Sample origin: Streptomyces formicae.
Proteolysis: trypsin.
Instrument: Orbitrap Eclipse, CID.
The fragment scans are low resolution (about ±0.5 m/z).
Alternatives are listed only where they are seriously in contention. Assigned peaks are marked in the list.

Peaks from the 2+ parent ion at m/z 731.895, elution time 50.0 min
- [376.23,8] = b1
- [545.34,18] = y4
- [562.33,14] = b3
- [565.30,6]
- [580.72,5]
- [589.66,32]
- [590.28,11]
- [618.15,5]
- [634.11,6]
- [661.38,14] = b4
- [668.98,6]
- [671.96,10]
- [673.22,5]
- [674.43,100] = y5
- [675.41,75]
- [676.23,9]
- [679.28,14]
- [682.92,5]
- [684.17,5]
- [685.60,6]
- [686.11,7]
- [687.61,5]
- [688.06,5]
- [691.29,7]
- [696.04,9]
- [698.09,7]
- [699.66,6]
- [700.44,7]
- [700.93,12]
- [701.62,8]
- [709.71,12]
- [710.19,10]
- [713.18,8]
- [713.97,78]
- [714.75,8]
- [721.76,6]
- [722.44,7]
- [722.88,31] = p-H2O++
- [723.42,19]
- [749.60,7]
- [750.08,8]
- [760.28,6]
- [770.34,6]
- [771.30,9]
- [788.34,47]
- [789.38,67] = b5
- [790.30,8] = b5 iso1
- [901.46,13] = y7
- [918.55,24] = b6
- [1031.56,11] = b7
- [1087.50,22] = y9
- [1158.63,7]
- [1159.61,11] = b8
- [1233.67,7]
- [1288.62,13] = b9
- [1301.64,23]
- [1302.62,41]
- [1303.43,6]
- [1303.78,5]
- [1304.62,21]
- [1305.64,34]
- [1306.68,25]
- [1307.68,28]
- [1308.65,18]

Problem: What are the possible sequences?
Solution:
1) [TMTpro]-AGEVQELQER	0.99